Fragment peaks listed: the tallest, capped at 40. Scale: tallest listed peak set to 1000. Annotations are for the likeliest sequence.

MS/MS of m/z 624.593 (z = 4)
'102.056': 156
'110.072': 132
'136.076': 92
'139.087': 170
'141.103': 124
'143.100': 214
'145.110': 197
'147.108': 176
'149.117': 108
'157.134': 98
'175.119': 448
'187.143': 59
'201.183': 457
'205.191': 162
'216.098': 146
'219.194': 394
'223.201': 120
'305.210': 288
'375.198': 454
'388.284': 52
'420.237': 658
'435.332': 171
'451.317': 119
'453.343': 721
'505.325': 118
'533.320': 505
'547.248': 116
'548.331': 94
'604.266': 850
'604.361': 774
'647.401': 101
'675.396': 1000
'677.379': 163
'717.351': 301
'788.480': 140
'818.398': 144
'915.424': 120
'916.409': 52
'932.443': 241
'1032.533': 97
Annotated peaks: 175.119 y1 +R; 375.198 y3 +AE; 547.248 y5 +GD; 604.266 y6 +G; 717.351 y7 +L; 818.398 y8 +T; 932.443 y9 +N; 420.237 b1 +(itraq8)-D; 533.320 b2 +L; 604.361 b3 +A; 675.396 b4 +A; 788.480 b5 +L; 915.424 y9-NH3; 505.325 a2; 647.401 a4; 216.098 internal NT; 548.331 internal DK(itraq8); 677.379 internal EDK(itraq8); 102.056 E immonium; 305.210 tag ion
ID: (itraq8)-DLAALEDK(itraq8)VNTLGGDAER - 99%
Elemental formula: C92[13C]14H179N29[15N]2O37
Theoretical neutral mass: 2494.3489 Da
Backbone bonds with an ion: 12 of 17
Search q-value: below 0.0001
Species: Acanthochromis polyacanthus
Precursor neutral mass: 2494.343 Da
Order not shown by the fragments: E6-V9, G14-D15, A16-E17

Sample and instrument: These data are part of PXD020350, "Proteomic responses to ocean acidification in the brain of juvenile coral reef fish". The biological source of the sample is Acanthochromis polyacanthus. The sample: material: whole brain; time: juvenile, 5 weeks old; extract: protein, tryptic peptides, SCX fractionated; mixed channels: control and elevated CO2 (short-term, long-term, inter-generational) for sensitive and tolerant parental phenotypes. Cleaved with trypsin. The instrument in this experiment was Q Exactive HF.